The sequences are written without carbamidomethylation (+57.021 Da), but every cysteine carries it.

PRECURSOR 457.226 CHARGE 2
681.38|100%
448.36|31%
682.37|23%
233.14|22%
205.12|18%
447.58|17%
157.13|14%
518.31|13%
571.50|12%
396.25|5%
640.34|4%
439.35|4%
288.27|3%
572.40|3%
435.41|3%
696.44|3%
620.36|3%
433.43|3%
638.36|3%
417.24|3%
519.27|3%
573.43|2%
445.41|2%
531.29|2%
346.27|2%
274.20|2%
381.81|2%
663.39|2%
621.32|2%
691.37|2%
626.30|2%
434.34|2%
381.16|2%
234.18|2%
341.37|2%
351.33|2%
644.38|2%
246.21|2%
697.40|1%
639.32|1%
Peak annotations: 288.27 y2 +IR, 417.24 y3 +E, 518.31 y4 +T, 681.38 y5 +Y, 233.14 b2 +TM, 396.25 b3 +Y, 626.30 b5 +TE, 157.13 y1-H2O, 205.12 a2, 448.36 parent-H2O++, 519.27 y4 isotope, 682.37 y5 isotope
Best candidate: TMYTEIR, 99%
Mods: none
Formula: C39H64N10O13S
Calculated monoisotopic mass: 912.4375 Da
Intensity explained: 73%
Cleavages seen: 4 of 6
Residues whose order the peaks leave open: T1-M2, I6-R7

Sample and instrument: The sample under study is from Magallana gigas. Sample details: material: gill mitochondria; extract: phosphoprotein-enriched mitochondrial proteins. The digesting enzyme was trypsin. Fragments were measured at unit resolution, so match them within 0.5 m/z.